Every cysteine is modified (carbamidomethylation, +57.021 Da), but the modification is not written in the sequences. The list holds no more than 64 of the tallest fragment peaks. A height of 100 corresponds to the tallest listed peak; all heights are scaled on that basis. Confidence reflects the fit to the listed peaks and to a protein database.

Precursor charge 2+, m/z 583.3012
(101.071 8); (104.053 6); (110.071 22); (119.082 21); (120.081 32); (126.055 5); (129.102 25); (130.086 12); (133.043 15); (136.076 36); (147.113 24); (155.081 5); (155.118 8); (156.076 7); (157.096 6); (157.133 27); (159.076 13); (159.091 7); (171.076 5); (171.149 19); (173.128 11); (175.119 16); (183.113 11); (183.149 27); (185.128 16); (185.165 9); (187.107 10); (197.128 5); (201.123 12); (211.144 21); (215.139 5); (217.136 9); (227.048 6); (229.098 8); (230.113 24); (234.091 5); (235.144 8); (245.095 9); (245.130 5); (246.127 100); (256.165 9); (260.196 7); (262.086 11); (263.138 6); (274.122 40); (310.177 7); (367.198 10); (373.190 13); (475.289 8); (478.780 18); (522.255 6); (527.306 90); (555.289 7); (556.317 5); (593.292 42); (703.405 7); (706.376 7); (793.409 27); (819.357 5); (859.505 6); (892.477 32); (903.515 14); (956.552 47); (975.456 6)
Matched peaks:
147.113	y1+ +K
310.177	y2+ +Y
367.198	y3+ +G
593.292	y5+ +PE
706.376	y6+ +L
793.409	y7+ +S
892.477	y8+ +V
274.122	b2+ +CL
373.190	b3+ +V
129.102	y1-H2O+
130.086	y1-NH3+
133.043	a1+
246.127	a2+
136.076	immonium Y
Peptide candidates:
#1 CLVSLPEGYK	very strong
Elemental formula: C52H84N12O16S
Calculated monoisotopic mass: 1164.5849 Da
Precursor mass error: +2.5 ppm
Backbone bonds with an ion: 7 of 9
Precursor neutral mass: 1164.588 Da
Order not fixed by the main ion series: C1-L2, P6-E7

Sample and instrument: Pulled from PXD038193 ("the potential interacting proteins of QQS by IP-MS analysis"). Source organism: Arabidopsis thaliana. Sample conditions: material: anthers; time: flower stage 12-15; genotype: QQS overexpression (35S:QQS-Flag); extract: anti-FLAG immunoprecipitation. Cleavage enzyme: trypsin. Fragmentation by HCD; spectra measured on LTQ.